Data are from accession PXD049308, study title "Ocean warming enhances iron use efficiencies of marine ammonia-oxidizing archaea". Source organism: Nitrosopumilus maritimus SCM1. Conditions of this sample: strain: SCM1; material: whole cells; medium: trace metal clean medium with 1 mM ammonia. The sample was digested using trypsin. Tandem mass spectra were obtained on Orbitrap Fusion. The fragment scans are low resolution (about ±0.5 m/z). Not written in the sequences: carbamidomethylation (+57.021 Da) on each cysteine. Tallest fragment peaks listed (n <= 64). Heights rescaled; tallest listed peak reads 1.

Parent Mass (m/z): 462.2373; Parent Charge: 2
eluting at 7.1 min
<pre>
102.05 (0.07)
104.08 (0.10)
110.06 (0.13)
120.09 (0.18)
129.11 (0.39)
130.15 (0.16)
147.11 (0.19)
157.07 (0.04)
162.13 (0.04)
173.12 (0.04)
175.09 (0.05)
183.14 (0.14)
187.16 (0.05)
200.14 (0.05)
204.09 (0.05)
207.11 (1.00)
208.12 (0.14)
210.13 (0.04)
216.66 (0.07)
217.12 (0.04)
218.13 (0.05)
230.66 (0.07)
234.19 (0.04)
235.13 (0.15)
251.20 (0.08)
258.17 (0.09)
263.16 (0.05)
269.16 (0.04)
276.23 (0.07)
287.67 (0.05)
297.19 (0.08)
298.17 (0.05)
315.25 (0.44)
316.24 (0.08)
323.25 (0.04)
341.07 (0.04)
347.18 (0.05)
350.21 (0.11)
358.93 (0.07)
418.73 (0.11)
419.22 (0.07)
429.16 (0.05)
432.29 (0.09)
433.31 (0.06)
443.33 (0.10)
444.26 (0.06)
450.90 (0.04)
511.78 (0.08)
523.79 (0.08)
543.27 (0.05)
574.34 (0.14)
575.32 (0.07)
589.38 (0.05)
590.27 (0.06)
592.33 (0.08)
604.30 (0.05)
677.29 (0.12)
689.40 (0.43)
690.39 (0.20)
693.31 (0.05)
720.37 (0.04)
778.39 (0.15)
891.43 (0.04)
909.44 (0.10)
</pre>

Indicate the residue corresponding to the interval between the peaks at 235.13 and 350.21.
Between the peaks lies a gap of 115.08, matching aspartate (D), for which the residue mass is 115.03.

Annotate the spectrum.
147.11 = y1 +K | 218.13 = y2 +A | 315.25 = y3 +P | 443.33 = y4 +K | 574.34 = y5 +M | 287.67 = y5^2 | 689.40 = y6 +D | 418.73 = y7^2 +F | 235.13 = b2 +SF | 350.21 = b3 +D | 129.11 = y1-H2O | 200.14 = y2-H2O | 297.19 = y3-H2O | 217.12 = b2-H2O | 592.33 = b5-NH3 | 207.11 = a2 | 104.08 = Imm-M | 120.09 = Imm-F | 575.32 = y5 isotope | 690.39 = y6 isotope

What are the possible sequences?
1. SFDMKPAK [0.99]

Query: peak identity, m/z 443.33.
The peak at m/z 443.33 is the ion y4, which here means the last 4 residues (KPAK), charge 1+.

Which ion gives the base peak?
Peak at m/z 207.11, assigned a2: the first 2 residues (SF), charge 1+, minus CO.